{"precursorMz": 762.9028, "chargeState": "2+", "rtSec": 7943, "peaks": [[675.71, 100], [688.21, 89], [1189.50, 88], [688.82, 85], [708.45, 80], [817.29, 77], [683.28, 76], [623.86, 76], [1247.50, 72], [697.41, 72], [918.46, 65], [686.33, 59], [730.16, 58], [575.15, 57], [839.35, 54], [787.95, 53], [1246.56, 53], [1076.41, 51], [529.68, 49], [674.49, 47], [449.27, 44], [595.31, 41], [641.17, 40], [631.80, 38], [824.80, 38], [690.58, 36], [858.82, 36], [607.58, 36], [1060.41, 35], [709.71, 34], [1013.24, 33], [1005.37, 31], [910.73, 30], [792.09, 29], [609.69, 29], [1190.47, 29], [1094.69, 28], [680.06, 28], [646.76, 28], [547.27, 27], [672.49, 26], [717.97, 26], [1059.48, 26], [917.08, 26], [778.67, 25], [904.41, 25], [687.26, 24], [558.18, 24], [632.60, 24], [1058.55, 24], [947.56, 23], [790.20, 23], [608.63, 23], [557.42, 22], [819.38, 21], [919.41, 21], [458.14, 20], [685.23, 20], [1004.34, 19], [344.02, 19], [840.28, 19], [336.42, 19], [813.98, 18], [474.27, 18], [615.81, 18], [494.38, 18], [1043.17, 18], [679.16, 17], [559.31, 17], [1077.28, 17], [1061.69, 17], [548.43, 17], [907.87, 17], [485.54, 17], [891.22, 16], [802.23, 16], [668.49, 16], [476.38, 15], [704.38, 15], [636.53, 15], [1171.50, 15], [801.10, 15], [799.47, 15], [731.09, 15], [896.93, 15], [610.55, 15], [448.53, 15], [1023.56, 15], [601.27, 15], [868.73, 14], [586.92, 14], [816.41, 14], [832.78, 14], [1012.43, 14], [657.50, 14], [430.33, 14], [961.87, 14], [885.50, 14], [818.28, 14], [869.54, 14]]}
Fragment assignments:
* 449.27 = y4
* 708.45 = y7 +TSA
* 839.35 = y8 +M
* 344.02 = b3 +DEV
* 686.33 = b6 +KTL
* 817.29 = b7 +M
* 918.46 = b8 +T
* 1005.37 = b9 +S
* 1076.41 = b10 +A
* 1189.50 = b11 +L
* 1246.56 = b12 +G
* 1058.55 = b10-H2O
* 1059.48 = b10-NH3
* 1171.50 = b11-H2O
* 687.26 = b6 13C
* 818.28 = b7 13C
* 840.28 = y8 13C
* 919.41 = b8 13C
* 1077.28 = b10 13C
* 1190.47 = b11 13C
Candidate peptides:
1) DEVKTLMTSALGFL: very high
Mods: none
Formula: C68H113N15O22S
Error: +0.3 ppm
Intensity explained: 26%
Bond coverage: 8 of 13
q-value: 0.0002
Protein: Alkali-sensitive linkage protein 1 (asl1, Q09788)
Location: 473-486
Organism: Schizosaccharomyces pombe
Order not fixed by the main ion series: D1-V3, K4-L6, F13-L14

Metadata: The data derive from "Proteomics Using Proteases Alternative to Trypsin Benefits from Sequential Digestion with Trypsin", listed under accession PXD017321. Material from Schizosaccharomyces pombe OY26 was analysed. Experimental condition: strain: oy26; material: whole cell lysate; extract: in-gel digest with AspN. Cleaved with Asp-N. The spectra come from LTQ Orbitrap Elite, and fragmentation was by CID. Expect fragment mass errors of up to 0.5 m/z.